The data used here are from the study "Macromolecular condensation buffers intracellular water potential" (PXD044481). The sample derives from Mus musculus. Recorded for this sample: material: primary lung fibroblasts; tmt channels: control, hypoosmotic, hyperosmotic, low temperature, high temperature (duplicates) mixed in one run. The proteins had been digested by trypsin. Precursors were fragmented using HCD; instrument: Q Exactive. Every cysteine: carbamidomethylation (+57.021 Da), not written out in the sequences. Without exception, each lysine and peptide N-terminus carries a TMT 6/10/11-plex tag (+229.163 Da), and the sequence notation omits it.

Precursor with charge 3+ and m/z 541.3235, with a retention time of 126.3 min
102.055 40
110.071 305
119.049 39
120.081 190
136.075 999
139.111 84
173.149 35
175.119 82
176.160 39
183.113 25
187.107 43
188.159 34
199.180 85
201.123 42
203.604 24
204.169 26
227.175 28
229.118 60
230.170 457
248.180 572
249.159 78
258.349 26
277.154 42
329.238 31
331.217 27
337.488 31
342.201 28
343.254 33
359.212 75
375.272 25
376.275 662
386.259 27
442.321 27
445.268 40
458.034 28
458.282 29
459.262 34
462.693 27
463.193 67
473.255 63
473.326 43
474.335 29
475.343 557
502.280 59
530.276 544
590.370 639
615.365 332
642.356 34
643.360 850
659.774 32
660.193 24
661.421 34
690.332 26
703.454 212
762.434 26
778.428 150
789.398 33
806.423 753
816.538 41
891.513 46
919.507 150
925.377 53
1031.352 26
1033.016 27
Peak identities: 376.275 y1 +K | 475.343 y2 +V | 590.370 y3 +D | 703.454 y4 +I | 816.538 y5 +L | 359.212 b1 +E | 473.255 b2 +N | 530.276 b3 +G | 643.360 b4 +I | 806.423 b5 +Y | 919.507 b6 +L | 789.398 b5-17 | 331.217 a1 | 502.280 a3 | 615.365 a4 | 778.428 a5 | 891.513 a6 | 199.180 internal LI-28 | 201.123 internal ID-28 | 227.175 internal LI | 229.118 internal ID | 249.159 internal IY-28 | 277.154 internal IY | 342.201 internal LID | 102.055 Imm-E | 136.075 Imm-Y | 230.170 tag ion
Candidate: ENGIYLIDVK
Posterior probability: 99%
PTMs: only the fixed ones; Elemental formula: C69[13C]8H126N14[15N]2O21; Calculated monoisotopic mass: 1620.9493 Da; Error: -0.4 ppm; Explained intensity: 76%; Source protein: Filamin-A (Flna, Q8BTM8); Position in protein: 2396-2405; Species: Mus musculus